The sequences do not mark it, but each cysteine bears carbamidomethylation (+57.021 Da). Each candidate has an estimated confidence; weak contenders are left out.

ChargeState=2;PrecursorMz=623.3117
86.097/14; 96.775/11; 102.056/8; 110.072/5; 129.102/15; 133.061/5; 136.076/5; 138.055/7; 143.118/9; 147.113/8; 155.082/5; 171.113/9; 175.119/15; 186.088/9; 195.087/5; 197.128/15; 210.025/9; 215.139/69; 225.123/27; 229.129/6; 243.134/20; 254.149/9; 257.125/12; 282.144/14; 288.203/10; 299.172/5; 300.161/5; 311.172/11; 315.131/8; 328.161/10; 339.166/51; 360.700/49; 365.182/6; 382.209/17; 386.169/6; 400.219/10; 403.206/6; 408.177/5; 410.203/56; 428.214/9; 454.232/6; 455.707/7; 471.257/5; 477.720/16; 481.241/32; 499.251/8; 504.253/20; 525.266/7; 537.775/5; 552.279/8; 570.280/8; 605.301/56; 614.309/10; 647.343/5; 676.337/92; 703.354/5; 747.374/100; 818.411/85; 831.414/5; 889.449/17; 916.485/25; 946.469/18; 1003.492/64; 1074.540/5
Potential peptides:
1. ELGGAAAATTNNR	99%
Theoretical neutral mass: 1244.6109 Da
Precursor error: -1.7 ppm
Measured neutral mass: 1244.609 Da
Matched peaks:
175.119: y(1)
403.206: y(3)
504.253: y(4)
605.301: y(5)
676.337: y(6)
747.374: y(7)
818.411: y(8)
889.449: y(9)
946.469: y(10)
1003.492: y(11)
243.134: b(2)
428.214: b(5)
499.251: b(6)
365.182: y(7)-18^2
225.123: b(2)-18
282.144: b(3)-18
339.166: b(4)-18
410.203: b(5)-18
481.241: b(6)-18
552.279: b(7)-18
102.056: a(1)
215.139: a(2)
400.219: a(5)
471.257: a(6)
614.309: parent-18^2
143.118: int. LG-28
171.113: int. LG
186.088: int. GGA
257.125: int. GGAA
299.172: int. LGGA
86.097: imm L/I

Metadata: Peptides were generated by digestion with trypsin. Fragment spectra were generated by HCD and measured on Q Exactive.